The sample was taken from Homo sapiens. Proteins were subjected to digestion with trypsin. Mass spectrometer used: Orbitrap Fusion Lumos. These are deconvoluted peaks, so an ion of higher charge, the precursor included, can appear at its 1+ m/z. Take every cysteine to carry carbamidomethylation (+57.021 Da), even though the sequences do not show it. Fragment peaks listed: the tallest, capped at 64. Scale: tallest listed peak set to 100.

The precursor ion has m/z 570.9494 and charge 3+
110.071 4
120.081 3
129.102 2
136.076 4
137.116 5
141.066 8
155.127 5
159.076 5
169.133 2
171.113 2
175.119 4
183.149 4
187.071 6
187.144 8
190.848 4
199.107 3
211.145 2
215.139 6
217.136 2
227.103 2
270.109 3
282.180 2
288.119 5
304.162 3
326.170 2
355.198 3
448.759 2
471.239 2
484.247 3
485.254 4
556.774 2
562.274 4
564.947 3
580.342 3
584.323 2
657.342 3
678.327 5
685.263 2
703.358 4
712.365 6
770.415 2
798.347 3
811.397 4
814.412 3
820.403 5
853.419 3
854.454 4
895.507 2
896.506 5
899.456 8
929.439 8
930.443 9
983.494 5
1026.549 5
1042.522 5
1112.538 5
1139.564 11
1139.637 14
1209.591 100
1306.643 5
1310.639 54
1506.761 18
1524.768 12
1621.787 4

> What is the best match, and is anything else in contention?
  ADTLTPEECQQFK[+8.0142]K[+8.0142] - high, 99%

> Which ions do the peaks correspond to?
120.081 (imm. F); 137.116 (y1-H2O); 155.127 (y1); 159.076 (a2); 171.113 (int. TP-CO); 187.071 (b2); 187.144 (int. TL-CO); 199.107 (int. TP); 211.145 (y3-NH3(2+)); 215.139 (int. TL); 227.103 (int. PE); 270.109 (b3-H2O); 288.119 (b3); 556.774 (y8(2+)); 564.947 (precursor-H2O(3+)); 703.358 (y11-H2O(2+)); 712.365 (y11(2+)); 811.397 (y13-H2O(2+)); 820.403 (y13(2+)); 854.454 (y6); 983.494 (y7); 1112.538 (y8); 1209.591 (y9); 1310.639 (y10); 1506.761 (y12-H2O); 1524.768 (y12); 1621.787 (y13-H2O)

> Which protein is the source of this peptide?
Septin-7 (SEPTIN7, Q16181), residues 196 to 209.

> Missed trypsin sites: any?
The peptide contains none.

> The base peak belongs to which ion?
m/z 1209.591 is assigned as y9, that is, the last 9 residues (PEECQQFKK), charge 1+.

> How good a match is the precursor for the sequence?
Calc. m/z 570.9495, error -0.1 ppm.